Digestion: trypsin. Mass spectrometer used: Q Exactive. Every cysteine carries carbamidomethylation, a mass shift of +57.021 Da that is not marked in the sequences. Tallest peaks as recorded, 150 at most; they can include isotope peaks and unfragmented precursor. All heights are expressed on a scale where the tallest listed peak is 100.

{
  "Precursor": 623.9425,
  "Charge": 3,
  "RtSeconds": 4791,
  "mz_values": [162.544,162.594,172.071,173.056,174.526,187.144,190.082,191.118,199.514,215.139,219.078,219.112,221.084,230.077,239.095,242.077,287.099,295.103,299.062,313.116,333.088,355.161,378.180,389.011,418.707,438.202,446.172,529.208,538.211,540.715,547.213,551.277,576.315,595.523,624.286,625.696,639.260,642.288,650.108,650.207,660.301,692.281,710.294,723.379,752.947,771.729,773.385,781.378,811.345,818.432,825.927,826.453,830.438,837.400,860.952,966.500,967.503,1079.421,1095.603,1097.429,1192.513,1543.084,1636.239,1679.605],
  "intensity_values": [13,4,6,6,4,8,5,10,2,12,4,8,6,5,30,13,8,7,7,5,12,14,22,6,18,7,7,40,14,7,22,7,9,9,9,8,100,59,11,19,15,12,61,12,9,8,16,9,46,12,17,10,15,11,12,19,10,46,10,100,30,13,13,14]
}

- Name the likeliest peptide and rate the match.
  N[+0.9840]GCITIIGGGDTATCCAK (0.98)

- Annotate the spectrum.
  378.180 y3; 538.211 y4; 639.260 y5; 710.294 y6; 811.345 y7; 1097.429 y11; 173.056 b2; 333.088 b3; 446.172 b4; 547.213 b5; 660.301 b6; 773.385 b7; 692.281 y6-H2O; 1079.421 y11-H2O; 540.715 y11-NH3++; 1192.513 y12-H2O; 529.208 b5-H2O; 642.288 b6-H2O; 172.071 int GGG; 187.144 int IT-CO; 215.139 int IT; 230.077 int GGD; 287.099 int GGGD